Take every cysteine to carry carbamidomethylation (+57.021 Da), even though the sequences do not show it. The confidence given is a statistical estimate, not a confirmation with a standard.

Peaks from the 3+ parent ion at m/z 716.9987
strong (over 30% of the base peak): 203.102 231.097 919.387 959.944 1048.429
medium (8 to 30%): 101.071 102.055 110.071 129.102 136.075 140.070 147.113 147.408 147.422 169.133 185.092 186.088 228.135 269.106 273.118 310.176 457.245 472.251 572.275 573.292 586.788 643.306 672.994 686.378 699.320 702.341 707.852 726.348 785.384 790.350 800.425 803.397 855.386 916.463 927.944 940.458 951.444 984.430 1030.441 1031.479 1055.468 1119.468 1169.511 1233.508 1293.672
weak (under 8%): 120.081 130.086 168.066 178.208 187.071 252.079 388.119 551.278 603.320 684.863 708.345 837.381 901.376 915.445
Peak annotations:
y1 +K: 147.113
y2 +Y: 310.176
y3 +F: 457.245
y4 +D: 572.275
y5 +A: 643.306
y6 +M[Oxidation]: 790.350
y7 +E: 919.387
y8 +E: 1048.429
y9 +A: 1119.468
y10 +N: 1233.508
y17(2+): 959.944
b2 +TE: 231.097
b7: 702.341
b8 +T: 803.397
b9 +L: 916.463
b11(2+) +NA: 551.278
y1-18: 129.102
y1-17: 130.086
y6-64: 726.348
y7-64: 855.386
y7-18: 901.376
y8-64: 984.430
y9-64: 1055.468
y10-64: 1169.511
y17-64(2+): 927.944
b8-18: 785.384
a2: 203.102
int(GQ): 186.088
int(AD): 187.071
int(LN): 228.135
int(SGQ): 273.118
imm. Q: 101.071
imm. E: 102.055
imm. F: 120.081
imm. Y: 136.075
Possible sequences:
1) TESGQKATLNAEEM[Oxidation]ADFYK [0.99]
Mods: oxidation on M14
Formula: C91H141N23O35S
Mass error: +2.9 ppm
Explained intensity: 71%
Backbone bonds with an ion: 13 of 18
Order not fixed by the main ion series: T1-E2, S3-A7

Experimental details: Synthetic tryptic peptides representing human proteins were made in pools of about 1,000 peptides and measured by LC-MS/MS. Runs differ by peptide pool and by fragmentation method (HCD, CID, ETD, EThCD), to build a spectral library for deep-learning spectrum prediction. Tandem mass spectra were obtained on Orbitrap Fusion ETD by means of HCD fragmentation. The peptides are synthetic standards.